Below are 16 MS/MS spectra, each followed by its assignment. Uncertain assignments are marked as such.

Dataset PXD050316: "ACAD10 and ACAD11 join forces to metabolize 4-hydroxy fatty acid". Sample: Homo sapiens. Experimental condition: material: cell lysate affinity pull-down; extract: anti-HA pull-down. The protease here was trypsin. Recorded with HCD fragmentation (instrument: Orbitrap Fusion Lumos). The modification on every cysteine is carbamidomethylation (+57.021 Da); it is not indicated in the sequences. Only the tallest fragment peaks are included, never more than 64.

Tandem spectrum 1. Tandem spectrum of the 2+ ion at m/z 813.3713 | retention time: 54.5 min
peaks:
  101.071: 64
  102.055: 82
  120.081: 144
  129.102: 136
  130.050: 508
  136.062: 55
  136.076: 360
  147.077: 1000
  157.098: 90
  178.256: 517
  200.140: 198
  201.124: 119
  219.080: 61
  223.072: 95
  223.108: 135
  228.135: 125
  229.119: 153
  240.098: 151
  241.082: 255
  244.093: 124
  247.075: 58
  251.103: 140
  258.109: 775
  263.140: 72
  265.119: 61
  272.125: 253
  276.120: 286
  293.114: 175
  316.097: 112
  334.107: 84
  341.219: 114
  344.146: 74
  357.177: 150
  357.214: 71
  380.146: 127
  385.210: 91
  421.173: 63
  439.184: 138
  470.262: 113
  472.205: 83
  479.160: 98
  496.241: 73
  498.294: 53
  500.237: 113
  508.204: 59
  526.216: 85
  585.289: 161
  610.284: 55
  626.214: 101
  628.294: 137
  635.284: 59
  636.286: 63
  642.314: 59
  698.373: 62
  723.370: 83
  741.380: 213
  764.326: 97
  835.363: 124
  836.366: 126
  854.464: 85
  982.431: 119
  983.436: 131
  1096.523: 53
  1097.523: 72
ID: GVDLDQLLDMSYEQ
Chance of being right: 0.99
Mods: none | Bonds covered: 11 of 13 | Precursor neutral mass: 1624.728 Da
Fragment ions: {"147.077": "y1", "258.109": "y2-18", "130.050": "y1-17", "136.076": "Imm-Y", "276.120": "y2", "272.125": "b3", "741.380": "b7", "293.114": "int(YE)", "229.119": "int(DL)", "357.177": "int(LDQ)", "251.103": "int(SY)", "439.184": "y3", "628.294": "b6", "129.102": "a2", "223.108": "int(SY-28)", "380.146": "int(SYE)", "244.093": "int(DQ)", "201.124": "int(DL-28)", "500.237": "b5", "470.262": "int(LDQL)", "316.097": "int(DMS-18)", "385.210": "b4", "157.098": "b2", "526.216": "y4", "854.464": "b8", "334.107": "int(DMS)", "472.205": "int(DLDQ)", "723.370": "b7-18", "102.055": "Imm-E", "344.146": "int(DLD)", "357.214": "a4", "101.071": "Imm-Q", "421.173": "y3-18", "265.119": "int(YE-28)", "219.080": "int(MS)", "508.204": "y4-18", "247.075": "int(DM)", "610.284": "b6-18"}

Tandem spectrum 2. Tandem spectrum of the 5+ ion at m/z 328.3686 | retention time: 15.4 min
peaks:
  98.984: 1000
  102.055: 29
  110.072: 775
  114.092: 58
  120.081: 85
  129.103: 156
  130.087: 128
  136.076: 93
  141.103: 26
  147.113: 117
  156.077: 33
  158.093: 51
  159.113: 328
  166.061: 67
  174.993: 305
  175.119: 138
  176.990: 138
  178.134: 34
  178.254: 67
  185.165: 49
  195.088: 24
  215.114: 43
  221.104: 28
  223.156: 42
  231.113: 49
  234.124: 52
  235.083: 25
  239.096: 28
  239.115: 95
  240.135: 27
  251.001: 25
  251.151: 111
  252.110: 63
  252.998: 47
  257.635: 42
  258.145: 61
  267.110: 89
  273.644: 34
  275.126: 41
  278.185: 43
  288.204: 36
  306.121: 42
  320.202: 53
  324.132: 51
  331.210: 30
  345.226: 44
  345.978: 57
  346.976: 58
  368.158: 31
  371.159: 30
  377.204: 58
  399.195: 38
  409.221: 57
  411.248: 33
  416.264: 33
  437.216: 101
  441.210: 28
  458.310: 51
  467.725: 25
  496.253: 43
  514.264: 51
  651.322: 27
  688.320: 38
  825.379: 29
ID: SVLHEGLHNHHTEK
Chance of being right: 0.85
Mods: none | Bonds covered: 4 of 13 | Precursor neutral mass: 1636.807 Da
Fragment ions: {"110.072": "Imm-H", "159.113": "a2", "129.103": "y1-18", "130.087": "y1-17", "147.113": "y1", "437.216": "int(LHEG)", "258.145": "y2-18", "377.204": "y3", "324.132": "int(HEG)", "514.264": "y4", "496.253": "y4-18", "306.121": "int(HEG-18)", "257.635": "y4^2+", "368.158": "int(HTE)", "102.055": "Imm-E", "651.322": "y5"}

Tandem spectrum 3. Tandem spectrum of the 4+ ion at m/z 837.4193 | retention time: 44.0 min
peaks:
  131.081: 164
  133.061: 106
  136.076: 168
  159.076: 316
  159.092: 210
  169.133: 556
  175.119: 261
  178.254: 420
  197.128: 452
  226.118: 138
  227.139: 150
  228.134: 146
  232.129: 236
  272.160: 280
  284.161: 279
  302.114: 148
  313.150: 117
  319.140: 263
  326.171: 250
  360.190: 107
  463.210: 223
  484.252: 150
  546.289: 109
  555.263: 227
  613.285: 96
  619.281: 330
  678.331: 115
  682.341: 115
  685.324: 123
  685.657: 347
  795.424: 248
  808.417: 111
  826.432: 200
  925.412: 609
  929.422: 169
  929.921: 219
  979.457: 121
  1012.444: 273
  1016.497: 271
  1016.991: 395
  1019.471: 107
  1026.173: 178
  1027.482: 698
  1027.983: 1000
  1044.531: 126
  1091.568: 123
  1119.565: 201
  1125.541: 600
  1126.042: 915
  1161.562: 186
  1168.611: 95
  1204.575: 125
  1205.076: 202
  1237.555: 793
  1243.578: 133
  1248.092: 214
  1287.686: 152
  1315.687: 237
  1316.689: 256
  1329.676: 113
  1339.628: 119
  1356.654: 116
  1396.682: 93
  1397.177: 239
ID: SALPVSPSISSAPVPVEIENLPQSPGTDQHDR, carrying a sodium ion in place of a proton (+21.982 Da) at an undetermined site
Chance of being right: 0.40
Precursor neutral mass: 3345.648 Da
Fragment ions: {"1027.983": "y18^2+ isotope", "1126.042": "y20^2+ isotope", "1237.555": "y11", "1027.482": "y18^2+", "925.412": "y8", "1125.541": "y20^2+", "619.281": "y11^2+", "159.076": "b2", "272.160": "b3", "284.161": "int(PVS)", "1012.444": "y9", "175.119": "y1", "1397.177": "y26^2+ isotope", "555.263": "y4", "463.210": "y8^2+", "929.921": "y16^2+ isotope", "1248.092": "y23^2+", "1205.076": "y22^2+ isotope", "929.422": "y16^2+", "131.081": "a2", "1204.575": "y22^2+", "685.324": "y18^3+", "1339.628": "y25-17^2+", "313.150": "int(PQS)", "1396.682": "y26^2+"}

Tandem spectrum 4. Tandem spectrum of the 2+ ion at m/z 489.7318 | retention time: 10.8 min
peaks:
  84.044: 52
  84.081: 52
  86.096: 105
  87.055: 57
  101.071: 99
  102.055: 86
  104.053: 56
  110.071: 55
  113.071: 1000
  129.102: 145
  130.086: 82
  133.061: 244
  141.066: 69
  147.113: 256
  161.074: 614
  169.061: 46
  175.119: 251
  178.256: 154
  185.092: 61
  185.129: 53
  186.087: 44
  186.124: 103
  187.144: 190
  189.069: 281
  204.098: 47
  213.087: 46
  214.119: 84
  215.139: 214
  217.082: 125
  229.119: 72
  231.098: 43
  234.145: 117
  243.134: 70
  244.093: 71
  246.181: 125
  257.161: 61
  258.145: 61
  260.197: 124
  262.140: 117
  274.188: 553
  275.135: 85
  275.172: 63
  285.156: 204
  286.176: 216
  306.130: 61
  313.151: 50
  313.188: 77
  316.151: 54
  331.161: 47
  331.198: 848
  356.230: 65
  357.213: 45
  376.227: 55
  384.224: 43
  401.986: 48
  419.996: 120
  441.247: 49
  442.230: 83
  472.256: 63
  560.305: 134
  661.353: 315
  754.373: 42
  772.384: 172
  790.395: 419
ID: GMETTQPSK
Chance of being right: 0.99
Mods: none | Bonds covered: 6 of 8 | Precursor neutral mass: 977.449 Da
Fragment ions: {"331.198": "y3", "161.074": "a2", "790.395": "y7", "661.353": "y6", "189.069": "b2", "147.113": "y1", "772.384": "y7-18", "129.102": "y1-18", "560.305": "y5", "234.145": "y2", "101.071": "Imm-Q", "102.055": "Imm-E", "442.230": "y4-17", "130.086": "y1-17", "313.188": "y3-18", "104.053": "Imm-M", "84.081": "Imm-K-17", "84.044": "Imm-E-18", "313.151": "int(QPS)", "441.247": "y4-18", "331.161": "int(TTQ)"}

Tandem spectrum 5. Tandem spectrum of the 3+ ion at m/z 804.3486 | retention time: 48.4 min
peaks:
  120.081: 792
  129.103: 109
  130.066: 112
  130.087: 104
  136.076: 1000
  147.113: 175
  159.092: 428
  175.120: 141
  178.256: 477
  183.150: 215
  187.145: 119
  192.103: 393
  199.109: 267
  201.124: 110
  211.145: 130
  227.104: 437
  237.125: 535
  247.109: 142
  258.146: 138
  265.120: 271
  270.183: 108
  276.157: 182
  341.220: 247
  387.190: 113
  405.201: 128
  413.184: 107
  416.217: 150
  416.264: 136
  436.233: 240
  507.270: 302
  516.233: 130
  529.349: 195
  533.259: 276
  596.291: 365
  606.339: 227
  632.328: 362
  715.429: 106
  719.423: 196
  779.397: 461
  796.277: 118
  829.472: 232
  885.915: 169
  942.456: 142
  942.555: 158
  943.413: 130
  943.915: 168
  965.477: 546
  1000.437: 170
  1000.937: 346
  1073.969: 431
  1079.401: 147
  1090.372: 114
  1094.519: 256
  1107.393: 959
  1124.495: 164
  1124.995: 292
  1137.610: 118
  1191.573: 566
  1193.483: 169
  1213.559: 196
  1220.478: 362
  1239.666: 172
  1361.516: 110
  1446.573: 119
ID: YTFNEDEGELPEWFVQEEK, carrying a sodium ion in place of a proton (+21.982 Da) at an undetermined site
Chance of being right: 0.90
Precursor neutral mass: 2410.024 Da
Fragment ions: {"136.076": "Imm-Y", "1107.393": "b9", "120.081": "Imm-F", "1191.573": "y9", "965.477": "y7", "237.125": "a2", "779.397": "y6", "227.104": "int(PE)", "1073.969": "y17^2+", "159.092": "Imm-W", "596.291": "y9^2+", "632.328": "y5", "1220.478": "b10", "1000.937": "y16^2+ isotope", "1124.995": "y18^2+ isotope", "533.259": "y4", "265.120": "b2", "199.109": "int(PE-28)", "1094.519": "y8", "183.150": "int(LP-28)", "276.157": "y2", "147.113": "y1", "1000.437": "y16^2+", "943.915": "y15^2+ isotope", "1124.495": "y18^2+", "1079.401": "a9", "247.109": "b2-18", "258.146": "y2-18", "516.233": "y4-17", "943.413": "y15^2+", "211.145": "int(LP)", "405.201": "y3", "1446.573": "b12", "1090.372": "b9-17", "387.190": "y3-18", "129.103": "y1-18", "413.184": "int(PEW)", "130.087": "y1-17"}

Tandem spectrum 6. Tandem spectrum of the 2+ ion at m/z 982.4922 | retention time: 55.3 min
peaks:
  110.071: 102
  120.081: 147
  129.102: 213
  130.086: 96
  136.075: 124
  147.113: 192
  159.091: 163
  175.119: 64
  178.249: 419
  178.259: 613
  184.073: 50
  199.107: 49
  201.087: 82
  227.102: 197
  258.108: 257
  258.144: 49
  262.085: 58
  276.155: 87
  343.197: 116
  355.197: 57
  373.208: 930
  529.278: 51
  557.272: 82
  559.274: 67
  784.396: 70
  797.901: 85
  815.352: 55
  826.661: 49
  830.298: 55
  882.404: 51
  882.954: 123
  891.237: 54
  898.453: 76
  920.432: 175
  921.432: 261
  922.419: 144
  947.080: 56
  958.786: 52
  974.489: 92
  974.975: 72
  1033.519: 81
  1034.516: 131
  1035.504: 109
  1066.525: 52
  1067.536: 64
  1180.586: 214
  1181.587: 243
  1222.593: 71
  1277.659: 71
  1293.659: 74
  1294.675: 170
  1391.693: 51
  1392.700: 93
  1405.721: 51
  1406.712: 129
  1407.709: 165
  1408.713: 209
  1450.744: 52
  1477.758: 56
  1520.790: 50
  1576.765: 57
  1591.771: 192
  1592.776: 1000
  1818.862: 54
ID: AEGLWNLFLPLEADPEK and a sodium ion in place of a proton (+21.982 Da), position not fixed by the fragments
Chance of being right: 0.90
Precursor neutral mass: 1962.970 Da
Fragment ions: {"373.208": "y3", "258.108": "b3", "1181.587": "y10 isotope", "1180.586": "y10", "129.102": "y1-18", "1408.713": "y12 isotope", "147.113": "y1", "1591.771": "b14", "920.432": "y8", "1407.709": "y12", "159.091": "Imm-W", "120.081": "Imm-F", "130.086": "y1-17", "276.155": "y2", "201.087": "b2", "557.272": "b5", "1033.519": "y9", "1293.659": "y11", "784.396": "b7", "559.274": "y5", "1576.765": "y13-17", "355.197": "y3-18", "529.278": "a5", "1405.721": "b12", "258.144": "y2-18"}

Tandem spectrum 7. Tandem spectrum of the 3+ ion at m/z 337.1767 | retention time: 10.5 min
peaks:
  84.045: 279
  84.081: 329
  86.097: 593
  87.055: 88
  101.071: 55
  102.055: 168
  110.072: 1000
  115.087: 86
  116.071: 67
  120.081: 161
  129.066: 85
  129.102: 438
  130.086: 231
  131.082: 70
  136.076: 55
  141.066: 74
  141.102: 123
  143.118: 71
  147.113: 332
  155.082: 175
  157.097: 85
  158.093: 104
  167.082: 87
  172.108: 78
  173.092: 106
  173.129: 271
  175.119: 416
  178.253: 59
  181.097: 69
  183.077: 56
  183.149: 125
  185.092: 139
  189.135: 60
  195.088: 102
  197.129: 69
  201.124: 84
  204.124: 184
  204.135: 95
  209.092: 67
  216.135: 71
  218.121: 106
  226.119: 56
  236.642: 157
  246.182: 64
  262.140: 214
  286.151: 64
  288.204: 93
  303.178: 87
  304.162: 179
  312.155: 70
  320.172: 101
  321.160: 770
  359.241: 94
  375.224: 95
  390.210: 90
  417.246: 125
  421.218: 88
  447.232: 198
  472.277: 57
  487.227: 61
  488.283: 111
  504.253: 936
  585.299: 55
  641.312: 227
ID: APSIHGGSGGR[Methyl]
Chance of being right: 0.85
Mods: methylation on R11 | Bonds covered: 7 of 10 | Precursor neutral mass: 1008.508 Da
Fragment ions: {"110.072": "Imm-H", "504.253": "y6", "321.160": "y7^2+", "86.097": "Imm-L/I", "173.129": "int(SI-28)", "641.312": "y7", "447.232": "y5", "185.092": "int(PS)", "141.102": "a2", "195.088": "int(HG)", "390.210": "y4", "421.218": "y9^2+", "167.082": "int(PS-18)", "303.178": "y3", "157.097": "int(PS-28)", "201.124": "int(SI)", "172.108": "y1-17", "312.155": "y7-18^2+", "286.151": "y3-17", "487.227": "y6-17", "189.135": "y1"}

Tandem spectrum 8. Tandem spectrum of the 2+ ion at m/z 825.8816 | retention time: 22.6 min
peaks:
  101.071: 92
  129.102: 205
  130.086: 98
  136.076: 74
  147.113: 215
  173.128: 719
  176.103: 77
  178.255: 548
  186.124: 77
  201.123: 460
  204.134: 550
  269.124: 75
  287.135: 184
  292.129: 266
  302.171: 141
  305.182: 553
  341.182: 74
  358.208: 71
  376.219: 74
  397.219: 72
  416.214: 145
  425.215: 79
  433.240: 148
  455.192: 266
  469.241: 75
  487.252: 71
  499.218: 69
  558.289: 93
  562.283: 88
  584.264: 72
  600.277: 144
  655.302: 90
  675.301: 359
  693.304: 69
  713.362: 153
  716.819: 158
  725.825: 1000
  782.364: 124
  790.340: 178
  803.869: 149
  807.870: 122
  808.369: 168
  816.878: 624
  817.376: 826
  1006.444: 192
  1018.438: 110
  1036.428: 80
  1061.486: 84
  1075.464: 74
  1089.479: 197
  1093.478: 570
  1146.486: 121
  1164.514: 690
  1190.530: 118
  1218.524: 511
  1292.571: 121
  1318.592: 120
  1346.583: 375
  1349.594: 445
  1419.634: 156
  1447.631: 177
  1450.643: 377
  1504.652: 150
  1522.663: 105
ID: SLTGQASSTYAEQTGK with a sodium ion in place of a proton (+21.982 Da); the site is not settled
Chance of being right: 0.90
Precursor neutral mass: 1649.749 Da
Fragment ions: {"725.825": "y14^2+", "817.376": "precursor-17^2+", "173.128": "a2", "1164.514": "y11", "816.878": "precursor-18^2+", "1093.478": "y10", "305.182": "y3", "204.134": "y2", "1218.524": "b12", "201.123": "b2", "1349.594": "y13", "1450.643": "y14", "1346.583": "b13", "675.301": "y13^2+", "147.113": "y1", "129.102": "y1-18", "1006.444": "y9", "287.135": "int(TGQ)", "1447.631": "b14", "716.819": "y14-18^2+", "1419.634": "a14", "1504.652": "b15", "433.240": "y4", "416.214": "y4-17", "302.171": "b3", "782.364": "y15^2+", "1292.571": "y12", "1318.592": "a13", "1190.530": "a12", "130.086": "y1-17", "558.289": "b6", "101.071": "Imm-Q", "655.302": "y6", "186.124": "y2-18", "269.124": "int(TGQ-18)", "469.241": "b5-18", "1075.464": "y10-18", "341.182": "b4-18", "136.076": "Imm-Y", "584.264": "y5", "487.252": "b5"}

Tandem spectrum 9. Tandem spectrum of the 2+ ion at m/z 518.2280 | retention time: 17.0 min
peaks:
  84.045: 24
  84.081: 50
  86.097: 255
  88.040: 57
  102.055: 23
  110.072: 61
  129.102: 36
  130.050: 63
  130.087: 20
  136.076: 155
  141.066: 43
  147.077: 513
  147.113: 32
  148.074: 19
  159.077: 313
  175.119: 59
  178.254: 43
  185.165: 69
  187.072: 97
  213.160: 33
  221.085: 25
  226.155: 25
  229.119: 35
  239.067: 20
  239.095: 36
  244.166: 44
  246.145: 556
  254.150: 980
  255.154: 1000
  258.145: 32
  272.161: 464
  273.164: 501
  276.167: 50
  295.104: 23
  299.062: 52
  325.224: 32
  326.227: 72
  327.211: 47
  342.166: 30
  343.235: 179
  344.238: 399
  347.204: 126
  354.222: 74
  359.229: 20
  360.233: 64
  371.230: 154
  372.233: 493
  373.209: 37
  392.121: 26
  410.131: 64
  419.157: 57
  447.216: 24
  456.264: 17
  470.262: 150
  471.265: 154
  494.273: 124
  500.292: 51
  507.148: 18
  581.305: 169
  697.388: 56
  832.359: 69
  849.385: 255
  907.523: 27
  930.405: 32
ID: DAN[Ammonia-loss]GNSFATR
Chance of being right: 0.20
Alternative assignments: DANGN[Ammonia-loss]SFATR - 0.20
These differ only in where the modification sits.
Precursor neutral mass: 1034.441 Da
Fragment ions, taking the likeliest candidate: {"159.077": "a2", "849.385": "y8", "581.305": "y5", "347.204": "y3", "494.273": "y4", "187.072": "b2", "832.359": "y8-17", "175.119": "y1", "88.040": "a1", "276.167": "y2"}

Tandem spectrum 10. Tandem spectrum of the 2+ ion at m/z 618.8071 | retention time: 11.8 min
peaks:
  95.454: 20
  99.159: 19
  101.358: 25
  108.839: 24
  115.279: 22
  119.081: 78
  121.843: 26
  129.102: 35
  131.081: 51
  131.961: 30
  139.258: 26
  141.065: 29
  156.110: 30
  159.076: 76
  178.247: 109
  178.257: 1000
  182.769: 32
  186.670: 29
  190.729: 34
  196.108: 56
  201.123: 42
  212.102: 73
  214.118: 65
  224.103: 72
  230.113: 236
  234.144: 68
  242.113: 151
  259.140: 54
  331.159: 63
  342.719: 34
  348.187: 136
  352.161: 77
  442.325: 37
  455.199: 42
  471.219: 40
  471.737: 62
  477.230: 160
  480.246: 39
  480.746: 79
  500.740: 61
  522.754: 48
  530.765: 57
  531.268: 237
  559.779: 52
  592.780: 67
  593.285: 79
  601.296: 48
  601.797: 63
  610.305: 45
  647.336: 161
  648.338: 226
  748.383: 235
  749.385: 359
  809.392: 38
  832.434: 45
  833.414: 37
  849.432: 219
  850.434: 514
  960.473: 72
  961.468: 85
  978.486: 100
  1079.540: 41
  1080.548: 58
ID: GTTQTTGIENSK
Chance of being right: 0.99
Mods: none | Bonds covered: 7 of 11 | Precursor neutral mass: 1235.600 Da
Fragment ions: {"748.383": "y7", "849.432": "y8", "647.336": "y6", "477.230": "y4", "242.113": "b3-18", "348.187": "y3", "159.076": "b2", "234.144": "y2", "331.159": "y3-17", "530.765": "y10-18^2+", "131.081": "a2", "471.219": "b5-18", "480.246": "y9-18^2+", "129.102": "y1-18", "141.065": "b2-18"}

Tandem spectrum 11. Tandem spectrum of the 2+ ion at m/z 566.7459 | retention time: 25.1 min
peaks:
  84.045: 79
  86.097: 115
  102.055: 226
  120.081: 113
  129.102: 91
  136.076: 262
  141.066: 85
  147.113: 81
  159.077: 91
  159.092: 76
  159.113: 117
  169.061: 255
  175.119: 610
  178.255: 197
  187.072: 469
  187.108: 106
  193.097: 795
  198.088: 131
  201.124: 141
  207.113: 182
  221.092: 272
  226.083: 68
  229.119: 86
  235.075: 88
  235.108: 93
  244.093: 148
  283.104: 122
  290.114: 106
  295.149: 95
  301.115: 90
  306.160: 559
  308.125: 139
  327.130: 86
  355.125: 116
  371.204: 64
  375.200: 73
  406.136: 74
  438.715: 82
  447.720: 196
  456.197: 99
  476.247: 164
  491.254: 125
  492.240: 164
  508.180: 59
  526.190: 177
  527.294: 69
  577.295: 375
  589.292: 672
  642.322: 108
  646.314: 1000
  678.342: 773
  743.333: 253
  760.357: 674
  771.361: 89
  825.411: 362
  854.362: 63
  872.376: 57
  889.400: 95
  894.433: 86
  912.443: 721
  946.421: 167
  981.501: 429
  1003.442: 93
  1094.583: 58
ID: EGGENGPWMR
Chance of being right: 0.99
Mods: none | Bonds covered: 9 of 9 | Precursor neutral mass: 1131.477 Da
Fragment ions: {"646.314": "y5", "760.357": "y6", "589.292": "y4", "175.119": "y1", "306.160": "y2", "187.072": "b2", "169.061": "b2-18", "743.333": "y6-17", "102.055": "a1", "526.190": "b6-18", "946.421": "y8", "492.240": "y3", "244.093": "b3", "283.104": "int(GEN-18)", "355.125": "b4-18", "889.400": "y7", "1003.442": "y9", "159.077": "a2", "301.115": "int(GEN)", "84.045": "Imm-E-18", "159.092": "Imm-W", "226.083": "b3-18", "872.376": "y7-17"}

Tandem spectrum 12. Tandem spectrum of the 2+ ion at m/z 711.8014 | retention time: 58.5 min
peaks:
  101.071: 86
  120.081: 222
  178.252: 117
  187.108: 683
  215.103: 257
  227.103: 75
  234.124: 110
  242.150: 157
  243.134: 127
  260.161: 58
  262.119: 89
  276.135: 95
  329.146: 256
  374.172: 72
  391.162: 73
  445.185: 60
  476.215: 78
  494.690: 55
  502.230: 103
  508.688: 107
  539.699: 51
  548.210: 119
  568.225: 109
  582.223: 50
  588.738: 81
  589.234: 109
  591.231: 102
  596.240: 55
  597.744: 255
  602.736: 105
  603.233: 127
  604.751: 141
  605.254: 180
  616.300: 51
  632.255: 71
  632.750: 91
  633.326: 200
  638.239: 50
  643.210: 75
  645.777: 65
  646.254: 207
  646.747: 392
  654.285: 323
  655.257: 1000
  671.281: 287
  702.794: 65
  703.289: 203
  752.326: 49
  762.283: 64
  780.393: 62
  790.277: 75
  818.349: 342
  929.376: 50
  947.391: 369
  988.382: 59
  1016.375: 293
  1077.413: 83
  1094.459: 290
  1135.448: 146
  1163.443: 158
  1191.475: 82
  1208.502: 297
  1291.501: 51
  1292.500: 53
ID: DVNFEFPEFQL with a potassium ion in place of a proton (+37.956 Da) (unlocalised)
Chance of being right: 0.90
Precursor neutral mass: 1421.588 Da
Fragment ions: {"187.108": "a2", "947.391": "y7", "818.349": "y6", "1208.502": "y9", "1016.375": "b8", "1094.459": "y8", "671.281": "y5", "215.103": "b2", "329.146": "b3", "120.081": "Imm-F", "703.289": "precursor-17^2+", "605.254": "b5", "1163.443": "b9", "242.150": "y2-18", "1135.448": "a9", "243.134": "y2-17", "234.124": "int(NF-28)", "276.135": "int(FQ)", "262.119": "int(NF)", "101.071": "Imm-Q", "1191.475": "y9-17", "476.215": "b4", "391.162": "int(NFE)", "374.172": "int(EFP)", "702.794": "precursor-18^2+", "988.382": "a8", "260.161": "y2", "1292.500": "b10 isotope", "1291.501": "b10", "929.376": "y7-18", "752.326": "b6"}

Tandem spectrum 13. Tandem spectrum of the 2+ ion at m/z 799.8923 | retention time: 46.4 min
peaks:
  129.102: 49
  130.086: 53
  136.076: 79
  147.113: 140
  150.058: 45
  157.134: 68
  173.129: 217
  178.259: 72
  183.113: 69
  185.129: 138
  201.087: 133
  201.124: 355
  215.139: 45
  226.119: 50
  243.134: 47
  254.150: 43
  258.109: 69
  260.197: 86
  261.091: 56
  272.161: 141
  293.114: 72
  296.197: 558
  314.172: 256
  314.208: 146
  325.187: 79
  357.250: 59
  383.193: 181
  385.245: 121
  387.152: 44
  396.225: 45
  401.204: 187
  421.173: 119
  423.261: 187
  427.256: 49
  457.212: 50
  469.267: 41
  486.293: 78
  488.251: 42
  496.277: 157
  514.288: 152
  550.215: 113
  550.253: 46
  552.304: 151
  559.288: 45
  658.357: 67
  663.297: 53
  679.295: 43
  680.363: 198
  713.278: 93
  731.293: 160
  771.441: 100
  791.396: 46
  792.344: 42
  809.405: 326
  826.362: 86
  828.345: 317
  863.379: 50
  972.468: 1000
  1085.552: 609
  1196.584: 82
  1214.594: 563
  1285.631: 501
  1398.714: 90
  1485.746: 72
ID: APQVYVLPPPEEEM
Chance of being right: 0.90
Mods: none | Bonds covered: 6 of 13 | Precursor neutral mass: 1597.770 Da
Fragment ions: {"828.345": "y7", "731.293": "y6", "771.441": "b7", "713.278": "y6-18", "136.076": "Imm-Y", "658.357": "b6", "261.091": "y2-18", "559.288": "b5", "150.058": "y1", "396.225": "b4"}

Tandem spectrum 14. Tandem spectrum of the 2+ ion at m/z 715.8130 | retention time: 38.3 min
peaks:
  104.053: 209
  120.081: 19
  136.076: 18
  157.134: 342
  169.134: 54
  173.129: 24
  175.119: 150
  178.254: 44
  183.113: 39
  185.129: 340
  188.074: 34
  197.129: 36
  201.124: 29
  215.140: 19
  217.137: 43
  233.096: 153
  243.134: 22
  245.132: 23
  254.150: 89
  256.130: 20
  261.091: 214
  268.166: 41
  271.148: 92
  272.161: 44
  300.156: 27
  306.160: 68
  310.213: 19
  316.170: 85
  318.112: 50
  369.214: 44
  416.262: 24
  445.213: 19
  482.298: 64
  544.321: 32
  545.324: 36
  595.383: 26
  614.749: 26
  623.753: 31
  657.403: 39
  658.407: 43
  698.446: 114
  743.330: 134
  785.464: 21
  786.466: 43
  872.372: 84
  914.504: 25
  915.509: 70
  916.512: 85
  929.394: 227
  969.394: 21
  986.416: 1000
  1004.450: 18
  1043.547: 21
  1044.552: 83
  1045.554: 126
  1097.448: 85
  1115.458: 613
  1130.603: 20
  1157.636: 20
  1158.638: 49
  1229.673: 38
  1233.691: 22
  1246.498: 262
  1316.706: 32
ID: ALMEGGEN[Ammonia-loss]GPWMR
Chance of being right: 0.70
Precursor neutral mass: 1429.611 Da
Fragment ions: {"986.416": "y9", "1115.458": "y10", "157.134": "a2", "185.129": "b2", "1246.498": "y11", "929.394": "y8", "261.091": "int(ME)", "104.053": "Imm-M", "233.096": "int(ME-28)", "175.119": "y1", "743.330": "y6", "316.170": "b3", "1097.448": "y10-18", "872.372": "y7", "306.160": "y2", "318.112": "int(MEG)", "217.137": "int(LM-28)", "623.753": "y11^2+", "614.749": "y11-18^2+", "245.132": "int(LM)", "969.394": "y9-17", "445.213": "b4"}

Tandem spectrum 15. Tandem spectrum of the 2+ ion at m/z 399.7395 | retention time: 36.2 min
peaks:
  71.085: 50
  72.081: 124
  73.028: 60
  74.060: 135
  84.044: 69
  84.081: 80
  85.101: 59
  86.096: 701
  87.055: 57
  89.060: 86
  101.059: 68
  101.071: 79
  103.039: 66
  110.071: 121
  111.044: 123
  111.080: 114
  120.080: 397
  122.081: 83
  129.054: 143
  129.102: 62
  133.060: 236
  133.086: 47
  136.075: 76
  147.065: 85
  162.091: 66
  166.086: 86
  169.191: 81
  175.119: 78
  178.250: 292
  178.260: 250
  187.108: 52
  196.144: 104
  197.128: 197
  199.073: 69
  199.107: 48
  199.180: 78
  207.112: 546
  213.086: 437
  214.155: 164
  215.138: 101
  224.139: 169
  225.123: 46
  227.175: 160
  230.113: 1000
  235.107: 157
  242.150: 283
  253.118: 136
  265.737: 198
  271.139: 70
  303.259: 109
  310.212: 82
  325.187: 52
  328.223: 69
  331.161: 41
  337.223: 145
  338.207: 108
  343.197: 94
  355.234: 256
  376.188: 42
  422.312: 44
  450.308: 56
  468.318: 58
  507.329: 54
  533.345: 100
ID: QLLLTPN
Chance of being right: 0.95
Mods: none | Bonds covered: 5 of 6 | Precursor neutral mass: 797.464 Da
Fragment ions: {"230.113": "y2", "86.096": "Imm-L/I", "213.086": "y2-17", "242.150": "b2", "355.234": "b3", "133.060": "y1", "197.128": "int(LT-18)", "224.139": "b2-18", "214.155": "a2", "227.175": "int(LL)", "337.223": "b3-18", "74.060": "Imm-T", "338.207": "b3-17", "215.138": "int(LT)", "310.212": "int(LLT-18)", "101.071": "a1", "199.180": "int(LL-28)", "84.044": "Imm-Q-17", "328.223": "int(LLT)", "468.318": "b4", "87.055": "Imm-N", "450.308": "b4-18", "199.107": "int(TP)", "225.123": "b2-17", "331.161": "y3"}

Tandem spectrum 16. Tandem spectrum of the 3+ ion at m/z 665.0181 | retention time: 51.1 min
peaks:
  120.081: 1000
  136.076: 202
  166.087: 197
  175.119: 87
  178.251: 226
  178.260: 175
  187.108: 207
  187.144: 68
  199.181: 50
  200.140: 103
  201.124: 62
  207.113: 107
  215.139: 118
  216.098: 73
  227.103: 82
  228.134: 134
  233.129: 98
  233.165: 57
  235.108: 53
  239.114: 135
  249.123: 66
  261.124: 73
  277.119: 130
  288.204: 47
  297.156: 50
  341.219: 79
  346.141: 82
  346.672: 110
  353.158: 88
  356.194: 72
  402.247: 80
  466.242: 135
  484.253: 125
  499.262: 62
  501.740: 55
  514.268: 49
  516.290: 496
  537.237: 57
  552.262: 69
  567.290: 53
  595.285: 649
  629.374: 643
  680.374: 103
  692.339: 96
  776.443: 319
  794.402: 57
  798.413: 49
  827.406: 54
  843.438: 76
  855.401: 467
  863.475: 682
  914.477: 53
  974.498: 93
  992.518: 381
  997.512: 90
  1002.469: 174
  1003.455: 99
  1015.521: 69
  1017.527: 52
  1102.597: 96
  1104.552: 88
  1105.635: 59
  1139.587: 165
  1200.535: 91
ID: AGVQQPVYATIGSGIVNTAF
Chance of being right: 0.90
Mods: none | Bonds covered: 8 of 19 | Precursor neutral mass: 1992.032 Da
Fragment ions: {"120.081": "Imm-F", "136.076": "Imm-Y", "166.087": "y1", "466.242": "b5-18", "228.134": "b3", "484.253": "b5", "200.140": "a3", "680.374": "b7", "997.512": "b10-18", "843.438": "b8", "356.194": "b4", "1015.521": "b10", "914.477": "b9"}